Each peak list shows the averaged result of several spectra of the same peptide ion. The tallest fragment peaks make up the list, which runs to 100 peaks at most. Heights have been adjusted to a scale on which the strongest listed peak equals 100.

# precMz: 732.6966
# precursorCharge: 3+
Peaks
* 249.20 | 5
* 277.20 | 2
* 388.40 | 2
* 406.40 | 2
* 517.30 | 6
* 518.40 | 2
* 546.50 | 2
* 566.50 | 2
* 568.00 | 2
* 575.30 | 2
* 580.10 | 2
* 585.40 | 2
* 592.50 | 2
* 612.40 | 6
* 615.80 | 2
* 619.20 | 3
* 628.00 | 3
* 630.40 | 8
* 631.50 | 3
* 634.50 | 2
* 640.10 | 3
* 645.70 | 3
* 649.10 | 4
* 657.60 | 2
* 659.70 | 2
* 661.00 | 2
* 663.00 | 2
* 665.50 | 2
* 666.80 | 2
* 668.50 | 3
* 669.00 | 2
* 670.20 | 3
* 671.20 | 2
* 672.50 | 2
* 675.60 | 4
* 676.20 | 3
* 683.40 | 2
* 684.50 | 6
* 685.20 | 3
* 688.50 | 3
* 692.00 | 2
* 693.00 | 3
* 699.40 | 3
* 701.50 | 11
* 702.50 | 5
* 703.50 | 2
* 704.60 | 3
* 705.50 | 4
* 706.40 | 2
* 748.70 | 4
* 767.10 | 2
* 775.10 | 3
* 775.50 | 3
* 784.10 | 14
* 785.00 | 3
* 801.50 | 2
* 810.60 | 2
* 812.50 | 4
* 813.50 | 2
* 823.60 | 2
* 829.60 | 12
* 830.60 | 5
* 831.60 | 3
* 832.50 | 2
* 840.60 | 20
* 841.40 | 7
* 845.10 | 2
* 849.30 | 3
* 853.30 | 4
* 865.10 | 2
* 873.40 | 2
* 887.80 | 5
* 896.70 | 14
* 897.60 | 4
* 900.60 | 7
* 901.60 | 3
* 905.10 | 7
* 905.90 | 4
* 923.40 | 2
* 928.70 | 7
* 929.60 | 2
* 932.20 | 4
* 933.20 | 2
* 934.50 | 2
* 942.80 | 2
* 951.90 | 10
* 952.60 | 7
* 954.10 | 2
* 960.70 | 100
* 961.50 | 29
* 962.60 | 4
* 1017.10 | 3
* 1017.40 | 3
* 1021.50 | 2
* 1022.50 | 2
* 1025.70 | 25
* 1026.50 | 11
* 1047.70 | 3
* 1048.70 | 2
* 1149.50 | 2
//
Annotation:
- 517.30: y4
- 630.40: y5 +L
- 701.50: y6 +A
- 829.60: y7 +Q
- 900.60: y8 +A
- 1047.70: y9 +F
- 896.70: y16²⁺
- 960.70: y18²⁺ +GA
- 277.20: b2 +YI
- 934.50: b9
- 1021.50: b10 +S
- 575.30: b11²⁺ +Q
- 784.10: b15²⁺
- 840.60: b16²⁺ +L
- 1025.70: b19²⁺ +ELQ
- 612.40: y5-H2O
- 812.50: y7-NH3
- 249.20: a2
- 518.40: y4 isotope
- 631.50: y5 isotope
- 702.50: y6 isotope
- 813.50: y7-NH3 isotope
- 830.60: y7 isotope
- 901.60: y8 isotope
- 1048.70: y9 isotope
Best candidate: YIGASSM(ox)HASQFAQALELQK
Certainty: 98%
Other candidates: none in contention
PTMs: oxidation on M7
Chemical formula: C96H150N26O31S
Bond coverage: 11 of 19
Source protein: 1-deoxyxylulose-5-phosphate synthase YajO (yajO, P77735)
Species: Escherichia coli
Order taken from the database: Y1-I2, G3-A4, S5-A9, E17-Q19

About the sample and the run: The sample analysed here came from Escherichia coli. Fragmentation = CID. Fragment masses are of low resolution, good to about 0.5 m/z.